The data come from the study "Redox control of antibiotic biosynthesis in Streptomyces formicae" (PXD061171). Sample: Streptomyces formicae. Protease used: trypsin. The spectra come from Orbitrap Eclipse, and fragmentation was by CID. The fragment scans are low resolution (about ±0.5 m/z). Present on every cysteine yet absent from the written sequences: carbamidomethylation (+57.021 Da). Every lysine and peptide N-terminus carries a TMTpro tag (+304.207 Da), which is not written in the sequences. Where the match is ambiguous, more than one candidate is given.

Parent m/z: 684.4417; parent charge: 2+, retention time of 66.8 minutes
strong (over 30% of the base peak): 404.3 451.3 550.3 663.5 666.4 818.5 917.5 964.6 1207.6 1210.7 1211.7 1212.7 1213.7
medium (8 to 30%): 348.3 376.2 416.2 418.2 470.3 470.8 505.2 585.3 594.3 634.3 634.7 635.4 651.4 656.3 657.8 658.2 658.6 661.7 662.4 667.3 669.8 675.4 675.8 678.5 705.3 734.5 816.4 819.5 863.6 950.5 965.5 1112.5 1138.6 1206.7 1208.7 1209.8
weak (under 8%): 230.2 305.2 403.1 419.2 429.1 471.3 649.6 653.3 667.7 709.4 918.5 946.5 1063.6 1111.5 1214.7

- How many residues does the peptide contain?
  7 residues in total.

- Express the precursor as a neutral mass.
  1366.869 Da, found by subtracting 1.00728 from the m/z and multiplying the difference by 2.

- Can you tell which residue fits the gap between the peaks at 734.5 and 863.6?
  For a gap of 129.1, the match is glutamate (E), with residue mass 129.0.

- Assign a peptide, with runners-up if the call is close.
  VTEALVK
Match probability: 99%

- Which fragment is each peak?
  {"y1": 451.3, "y2": 550.3, "y3": 663.5, "y4": 734.5, "y5": 863.6, "y6": 964.6, "b1": 404.3, "b2": 505.2, "b3": 634.3, "b4": 705.3, "b5": 818.5, "b6": 917.5, "y6-H2O": 946.5, "a1": 376.2, "precursor-H2O++": 675.4, "b5 isotope": 819.5, "b6 isotope": 918.5, "y6 isotope": 965.5}

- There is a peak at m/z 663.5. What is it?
  m/z 663.5 = y3; the last 3 residues (LVK), charge 1+.

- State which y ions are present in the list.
  y1, y2, y3, y4, y5 and y6.

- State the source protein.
  DNA 3'-5' helicase (KY5_3639c, A0A291QB03), residues 398 to 404.

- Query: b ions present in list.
  b1, b2, b3, b4, b5 and b6.